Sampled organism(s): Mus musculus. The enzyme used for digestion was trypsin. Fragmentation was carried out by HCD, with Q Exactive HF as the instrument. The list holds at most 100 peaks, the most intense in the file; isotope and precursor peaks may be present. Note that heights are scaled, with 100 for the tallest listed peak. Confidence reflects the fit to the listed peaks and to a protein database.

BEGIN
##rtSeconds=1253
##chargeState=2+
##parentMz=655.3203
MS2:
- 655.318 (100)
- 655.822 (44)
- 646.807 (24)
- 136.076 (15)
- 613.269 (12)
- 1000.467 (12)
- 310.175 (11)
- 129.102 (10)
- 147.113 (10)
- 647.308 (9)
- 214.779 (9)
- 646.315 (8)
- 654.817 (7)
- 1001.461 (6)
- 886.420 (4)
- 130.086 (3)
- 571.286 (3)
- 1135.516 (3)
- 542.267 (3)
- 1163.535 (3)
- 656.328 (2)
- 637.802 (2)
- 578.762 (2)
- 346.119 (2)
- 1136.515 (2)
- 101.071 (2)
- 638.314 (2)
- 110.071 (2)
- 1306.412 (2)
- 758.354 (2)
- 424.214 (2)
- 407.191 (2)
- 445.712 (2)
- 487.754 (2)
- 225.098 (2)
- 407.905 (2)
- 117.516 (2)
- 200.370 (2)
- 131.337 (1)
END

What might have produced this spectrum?
QRQEICQNYK
Confidence: 0.99

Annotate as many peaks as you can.
101.071 = a1 | 129.102 = y1-H2O | 130.086 = y1-NH3 | 136.076 = imm. Y | 147.113 = y1 | 310.175 = y2 | 346.119 = int(CQN) | 407.191 = y3-NH3 | 424.214 = y3 | 542.267 = b4 | 638.314 = b5-NH3 | 646.315 = prec-H2O++ | 646.807 = prec-NH3++ | 647.308 = prec-NH3++ isotope | 655.318 = prec++ | 655.822 = prec++ isotope | 656.328 = prec++ 2nd isotope | 758.354 = b6 | 886.420 = b7 | 1000.467 = b8 | 1163.535 = b9

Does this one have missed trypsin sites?
1, C-terminal to R2.

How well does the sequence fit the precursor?
That is an error of +1.2 ppm, since the calculated m/z is 655.3195.

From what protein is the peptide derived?
Annexin A6 (Anxa6, P14824), residues 54 to 63 (other genes whose proteins hold it: 1).